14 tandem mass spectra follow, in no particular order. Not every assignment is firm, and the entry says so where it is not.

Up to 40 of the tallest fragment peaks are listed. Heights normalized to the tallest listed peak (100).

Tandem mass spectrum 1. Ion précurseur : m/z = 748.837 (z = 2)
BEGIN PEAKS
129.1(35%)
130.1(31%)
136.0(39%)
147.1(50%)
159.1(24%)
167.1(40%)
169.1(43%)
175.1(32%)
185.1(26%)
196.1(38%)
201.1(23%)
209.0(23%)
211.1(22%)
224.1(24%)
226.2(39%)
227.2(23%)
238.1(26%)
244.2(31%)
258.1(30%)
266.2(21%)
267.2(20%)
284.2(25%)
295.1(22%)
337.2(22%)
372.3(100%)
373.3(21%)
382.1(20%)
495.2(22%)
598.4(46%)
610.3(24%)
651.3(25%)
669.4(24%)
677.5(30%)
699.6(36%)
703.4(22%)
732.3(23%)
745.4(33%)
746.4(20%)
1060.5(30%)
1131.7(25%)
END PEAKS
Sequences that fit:
#1 TS(ph)PASLDFPEPQK (prob. 0.85)
#2 T(ph)SPASLDFPEPQK (prob. 0.15)
Interpreted peaks for the first candidate: 129.1 [y1-H2O], 147.1 [y1], 258.1 [y2-NH3], 372.3 [y3], 598.4 [y5], 699.6 [p-H3PO4++], 745.4 [y6], 746.4 [y6 isotope], 1060.5 [y9], 1131.7 [y10]

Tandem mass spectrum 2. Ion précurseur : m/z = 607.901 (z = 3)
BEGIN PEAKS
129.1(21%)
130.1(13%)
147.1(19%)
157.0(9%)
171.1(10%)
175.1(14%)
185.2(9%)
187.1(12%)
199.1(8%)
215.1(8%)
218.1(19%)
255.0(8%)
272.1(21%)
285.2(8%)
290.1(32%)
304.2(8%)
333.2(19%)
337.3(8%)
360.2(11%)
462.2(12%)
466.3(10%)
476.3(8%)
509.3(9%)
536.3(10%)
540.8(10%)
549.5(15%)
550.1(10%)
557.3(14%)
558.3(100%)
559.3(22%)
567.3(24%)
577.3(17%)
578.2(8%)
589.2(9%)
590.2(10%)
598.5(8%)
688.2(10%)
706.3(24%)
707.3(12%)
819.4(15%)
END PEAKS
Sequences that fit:
#1 ESSDSTNT(ph)TIEDEDAK (prob. 0.25)
#2 ESSDS(ph)TNTTIEDEDAK (prob. 0.25)
#3 ESSDST(ph)NTTIEDEDAK (prob. 0.15)
#4 ES(ph)SDSTNTTIEDEDAK (prob. 0.15)
Interpreted peaks for the first candidate: 129.1 [y1-H2O], 147.1 [y1], 199.1 [b2-H2O], 218.1 [y2], 304.2 [b3], 333.2 [y3], 462.2 [y4], 558.3 [b10++], 577.3 [y5], 578.2 [y5 isotope], 589.2 [b6-H2O], 688.2 [y6-H2O], 706.3 [y6], 707.3 [y6 isotope], 819.4 [y7]

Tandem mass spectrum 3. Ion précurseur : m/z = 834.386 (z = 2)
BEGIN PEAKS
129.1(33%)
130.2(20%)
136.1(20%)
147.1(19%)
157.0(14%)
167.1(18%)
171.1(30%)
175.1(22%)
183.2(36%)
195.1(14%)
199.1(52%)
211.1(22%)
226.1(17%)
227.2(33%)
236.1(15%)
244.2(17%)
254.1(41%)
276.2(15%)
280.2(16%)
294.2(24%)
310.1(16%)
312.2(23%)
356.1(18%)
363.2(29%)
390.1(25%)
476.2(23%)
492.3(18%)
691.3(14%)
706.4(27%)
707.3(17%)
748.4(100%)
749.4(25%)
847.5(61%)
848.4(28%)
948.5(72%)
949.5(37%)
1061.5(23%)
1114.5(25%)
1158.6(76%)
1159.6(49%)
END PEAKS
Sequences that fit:
#1 ASS(ph)PSPLTVGTAESQR (prob. 0.50)
#2 ASSPS(ph)PLTVGTAESQR (prob. 0.40)
Interpreted peaks for the first candidate: 175.1 [y1], 390.1 [y3], 492.3 [b5-H2O], 691.3 [y6], 706.4 [y14-H3PO4++], 748.4 [y7], 749.4 [y7 isotope], 847.5 [y8], 848.4 [y8 isotope], 948.5 [y9], 949.5 [y9 isotope], 1061.5 [y10], 1158.6 [y11], 1159.6 [y11 isotope]

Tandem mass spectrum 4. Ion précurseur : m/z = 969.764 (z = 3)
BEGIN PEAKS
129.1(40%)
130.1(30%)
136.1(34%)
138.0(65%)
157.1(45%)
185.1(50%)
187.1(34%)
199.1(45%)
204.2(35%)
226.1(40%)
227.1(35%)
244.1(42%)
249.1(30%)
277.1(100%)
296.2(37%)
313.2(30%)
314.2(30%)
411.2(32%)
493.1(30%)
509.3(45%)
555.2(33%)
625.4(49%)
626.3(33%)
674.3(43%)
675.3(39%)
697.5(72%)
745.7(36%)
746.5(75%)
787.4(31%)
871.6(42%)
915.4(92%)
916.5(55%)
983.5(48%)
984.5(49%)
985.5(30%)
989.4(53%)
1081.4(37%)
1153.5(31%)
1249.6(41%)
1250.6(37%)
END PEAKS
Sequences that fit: unassigned

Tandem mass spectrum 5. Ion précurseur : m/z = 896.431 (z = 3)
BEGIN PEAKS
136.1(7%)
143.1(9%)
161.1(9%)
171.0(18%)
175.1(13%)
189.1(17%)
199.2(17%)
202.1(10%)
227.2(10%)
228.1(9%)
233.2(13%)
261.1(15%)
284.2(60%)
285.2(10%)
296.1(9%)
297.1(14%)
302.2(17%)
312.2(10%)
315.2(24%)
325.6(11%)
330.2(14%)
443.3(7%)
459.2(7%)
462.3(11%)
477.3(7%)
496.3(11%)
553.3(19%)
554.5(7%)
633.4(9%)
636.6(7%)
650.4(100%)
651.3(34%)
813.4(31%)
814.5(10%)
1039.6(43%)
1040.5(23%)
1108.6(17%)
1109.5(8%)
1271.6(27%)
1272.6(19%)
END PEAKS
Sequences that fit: no confident match

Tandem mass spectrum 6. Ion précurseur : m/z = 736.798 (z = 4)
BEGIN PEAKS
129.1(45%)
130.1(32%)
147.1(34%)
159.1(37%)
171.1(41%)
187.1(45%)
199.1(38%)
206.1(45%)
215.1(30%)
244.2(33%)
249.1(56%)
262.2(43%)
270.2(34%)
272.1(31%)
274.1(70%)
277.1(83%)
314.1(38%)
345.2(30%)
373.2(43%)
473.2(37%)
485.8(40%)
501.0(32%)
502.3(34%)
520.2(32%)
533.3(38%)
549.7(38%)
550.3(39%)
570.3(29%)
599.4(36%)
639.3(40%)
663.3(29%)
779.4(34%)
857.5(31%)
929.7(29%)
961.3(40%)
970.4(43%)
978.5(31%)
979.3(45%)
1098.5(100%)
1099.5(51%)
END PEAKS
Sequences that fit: unidentified

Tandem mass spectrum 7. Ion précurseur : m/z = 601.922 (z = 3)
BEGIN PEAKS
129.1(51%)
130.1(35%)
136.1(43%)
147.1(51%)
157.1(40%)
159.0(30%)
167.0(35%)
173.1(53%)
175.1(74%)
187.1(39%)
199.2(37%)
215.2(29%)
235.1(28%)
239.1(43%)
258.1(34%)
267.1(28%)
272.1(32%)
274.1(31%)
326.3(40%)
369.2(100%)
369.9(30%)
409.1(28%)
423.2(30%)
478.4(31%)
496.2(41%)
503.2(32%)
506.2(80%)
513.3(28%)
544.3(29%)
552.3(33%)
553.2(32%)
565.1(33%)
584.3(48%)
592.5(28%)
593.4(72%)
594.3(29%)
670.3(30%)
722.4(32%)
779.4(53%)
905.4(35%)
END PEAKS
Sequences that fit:
#1 THSTSSSIGS(ph)GESPFSR (prob. 0.35)
#2 THSTSSS(ph)IGSGESPFSR (prob. 0.30)
#3 THSTSS(ph)SIGSGESPFSR (prob. 0.10)
#4 THSTS(ph)SSIGSGESPFSR (prob. 0.10)
Interpreted peaks for the first candidate: 157.1 [y1-H2O], 175.1 [y1], 239.1 [b2], 326.3 [b3], 409.1 [y3 or b4-H2O], 506.2 [y4], 513.3 [b10++], 593.4 [y5], 594.3 [y5 isotope], 670.3 [b7-H2O], 722.4 [y6], 779.4 [y7]

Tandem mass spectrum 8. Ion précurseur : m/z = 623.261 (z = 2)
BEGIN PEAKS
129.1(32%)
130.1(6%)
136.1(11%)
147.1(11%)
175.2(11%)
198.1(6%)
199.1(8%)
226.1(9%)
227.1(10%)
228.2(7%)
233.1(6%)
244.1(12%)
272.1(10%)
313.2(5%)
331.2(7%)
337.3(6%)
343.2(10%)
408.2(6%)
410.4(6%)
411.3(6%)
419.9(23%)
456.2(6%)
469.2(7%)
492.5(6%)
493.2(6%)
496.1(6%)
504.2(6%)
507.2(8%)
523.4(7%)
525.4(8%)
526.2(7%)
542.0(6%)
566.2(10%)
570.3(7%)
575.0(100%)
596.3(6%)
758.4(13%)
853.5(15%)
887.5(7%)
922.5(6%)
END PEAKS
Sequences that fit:
#1 YPESTTGS(ph)PAR (prob. 0.90)
#2 YPESTT(ph)GSPAR (prob. 0.05)
Interpreted peaks for the first candidate: 175.2 [y1], 233.1 [a2], 244.1 [b2-NH3], 343.2 [y3], 419.9 [y8-H2O++], 469.2 [y5-H3PO4], 570.3 [y6-H3PO4], 758.4 [y8-H3PO4], 887.5 [y9-H3PO4]

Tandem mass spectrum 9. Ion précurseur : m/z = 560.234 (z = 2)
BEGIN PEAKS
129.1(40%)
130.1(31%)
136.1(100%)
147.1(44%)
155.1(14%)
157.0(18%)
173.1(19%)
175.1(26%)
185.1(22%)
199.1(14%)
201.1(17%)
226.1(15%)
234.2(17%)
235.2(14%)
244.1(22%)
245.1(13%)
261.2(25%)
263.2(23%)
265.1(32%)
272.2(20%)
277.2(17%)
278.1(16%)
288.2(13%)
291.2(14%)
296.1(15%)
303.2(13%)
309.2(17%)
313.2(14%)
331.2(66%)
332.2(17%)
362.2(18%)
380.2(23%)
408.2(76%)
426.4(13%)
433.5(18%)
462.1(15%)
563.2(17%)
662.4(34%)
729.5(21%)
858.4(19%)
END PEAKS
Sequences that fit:
#1 YESLT(ph)DPSK (prob. 0.80)
#2 YES(ph)LTDPSK (prob. 0.20)
Interpreted peaks for the first candidate: 129.1 [y1-H2O], 147.1 [y1], 234.2 [y2], 265.1 [a2], 313.2 [y3-H2O], 331.2 [y3], 362.2 [b3-H2O], 380.2 [b3], 729.5 [y7-H3PO4], 858.4 [y8-H3PO4]

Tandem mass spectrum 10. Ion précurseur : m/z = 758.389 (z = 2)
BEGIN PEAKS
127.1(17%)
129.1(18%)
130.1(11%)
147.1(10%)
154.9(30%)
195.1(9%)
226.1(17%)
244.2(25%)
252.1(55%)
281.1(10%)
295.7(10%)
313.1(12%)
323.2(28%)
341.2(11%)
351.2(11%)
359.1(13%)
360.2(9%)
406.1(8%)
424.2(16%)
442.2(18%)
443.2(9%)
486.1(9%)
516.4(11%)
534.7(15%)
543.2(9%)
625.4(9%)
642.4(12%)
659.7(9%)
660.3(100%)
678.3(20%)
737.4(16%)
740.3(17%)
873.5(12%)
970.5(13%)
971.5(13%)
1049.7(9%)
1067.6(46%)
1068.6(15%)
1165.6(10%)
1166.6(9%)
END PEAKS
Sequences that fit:
#1 GPPVPPPPKHT(ph)PSK (prob. 0.70)
#2 GPPVPPPPKHTPS(ph)K (prob. 0.25)
Interpreted peaks for the first candidate: 127.1 [a2], 129.1 [y1-H2O], 147.1 [y1], 154.9 [b2], 252.1 [b3], 313.1 [y3-H2O], 323.2 [a4], 351.2 [b4], 534.7 [y9++ or y10-H3PO4++], 642.4 [b7], 873.5 [y8-H3PO4], 970.5 [y9-H3PO4], 971.5 [y8], 1067.6 [y10-H3PO4], 1165.6 [y10]

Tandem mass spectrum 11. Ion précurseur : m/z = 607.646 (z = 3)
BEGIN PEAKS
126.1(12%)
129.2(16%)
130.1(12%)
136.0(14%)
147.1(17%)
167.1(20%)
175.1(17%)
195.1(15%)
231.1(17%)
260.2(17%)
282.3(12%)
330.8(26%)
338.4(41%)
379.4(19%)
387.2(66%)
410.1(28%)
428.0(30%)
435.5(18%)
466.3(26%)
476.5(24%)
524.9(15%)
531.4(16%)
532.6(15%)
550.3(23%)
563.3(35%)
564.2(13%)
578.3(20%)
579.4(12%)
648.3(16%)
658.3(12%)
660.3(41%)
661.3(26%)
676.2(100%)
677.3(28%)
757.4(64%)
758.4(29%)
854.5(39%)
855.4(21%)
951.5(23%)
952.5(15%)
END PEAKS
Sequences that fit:
#1 RSPS(ph)PAPPPPPPPPPPR (prob. 0.60)
#2 RS(ph)PSPAPPPPPPPPPPR (prob. 0.40)
Interpreted peaks for the first candidate: 129.2 [a1], 175.1 [y1], 282.3 [y5++], 330.8 [y6++], 338.4 [b7-H3PO4++], 379.4 [y7++], 410.1 [b4-H3PO4], 428.0 [y8++], 435.5 [b8++ or b9-H3PO4++], 466.3 [y4], 476.5 [y9++], 524.9 [y10++], 563.3 [y5], 564.2 [y5 isotope], 578.3 [b6-H3PO4], 658.3 [b6-H2O], 660.3 [y6], 676.2 [b6], 677.3 [b6 isotope], 757.4 [y7], 758.4 [y7 isotope], 854.5 [y8], 855.4 [y8 isotope], 951.5 [y9], 952.5 [y9 isotope]

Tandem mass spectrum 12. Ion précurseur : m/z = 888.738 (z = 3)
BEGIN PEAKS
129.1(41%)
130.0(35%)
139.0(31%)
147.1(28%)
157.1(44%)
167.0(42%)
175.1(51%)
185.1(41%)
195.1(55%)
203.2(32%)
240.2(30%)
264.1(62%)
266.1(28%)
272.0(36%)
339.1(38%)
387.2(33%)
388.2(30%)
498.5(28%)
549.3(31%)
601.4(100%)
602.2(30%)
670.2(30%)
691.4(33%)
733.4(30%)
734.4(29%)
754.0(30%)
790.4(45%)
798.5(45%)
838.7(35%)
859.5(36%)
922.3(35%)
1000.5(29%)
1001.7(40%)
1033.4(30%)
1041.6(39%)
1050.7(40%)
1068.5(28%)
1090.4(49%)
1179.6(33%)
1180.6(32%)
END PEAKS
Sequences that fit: none found

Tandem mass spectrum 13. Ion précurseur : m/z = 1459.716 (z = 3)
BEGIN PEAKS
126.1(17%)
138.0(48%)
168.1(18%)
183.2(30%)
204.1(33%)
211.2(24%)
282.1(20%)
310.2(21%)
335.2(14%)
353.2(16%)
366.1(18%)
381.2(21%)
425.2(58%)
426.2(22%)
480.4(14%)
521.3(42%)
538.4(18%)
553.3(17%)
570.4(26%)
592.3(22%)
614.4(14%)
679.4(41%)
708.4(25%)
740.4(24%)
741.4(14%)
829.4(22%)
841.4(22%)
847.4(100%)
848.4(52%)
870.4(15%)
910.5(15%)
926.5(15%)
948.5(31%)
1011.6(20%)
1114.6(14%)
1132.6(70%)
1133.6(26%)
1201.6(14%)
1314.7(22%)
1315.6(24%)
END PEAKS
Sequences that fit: no confident match

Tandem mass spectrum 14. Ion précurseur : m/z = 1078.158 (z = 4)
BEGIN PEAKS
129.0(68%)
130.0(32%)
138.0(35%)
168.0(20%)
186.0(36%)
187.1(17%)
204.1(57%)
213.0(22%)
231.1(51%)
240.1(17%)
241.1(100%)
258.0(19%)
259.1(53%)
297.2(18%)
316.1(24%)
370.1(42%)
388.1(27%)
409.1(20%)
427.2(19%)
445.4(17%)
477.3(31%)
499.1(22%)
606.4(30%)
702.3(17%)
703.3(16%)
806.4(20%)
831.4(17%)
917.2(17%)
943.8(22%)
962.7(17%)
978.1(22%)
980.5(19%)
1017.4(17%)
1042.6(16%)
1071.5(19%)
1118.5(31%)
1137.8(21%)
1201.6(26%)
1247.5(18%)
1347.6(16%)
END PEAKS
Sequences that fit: not identified

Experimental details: Origin (species): Mus musculus. Instrument: Orbitrap Fusion Lumos. Fragments were measured at unit resolution, so match them within 0.5 m/z.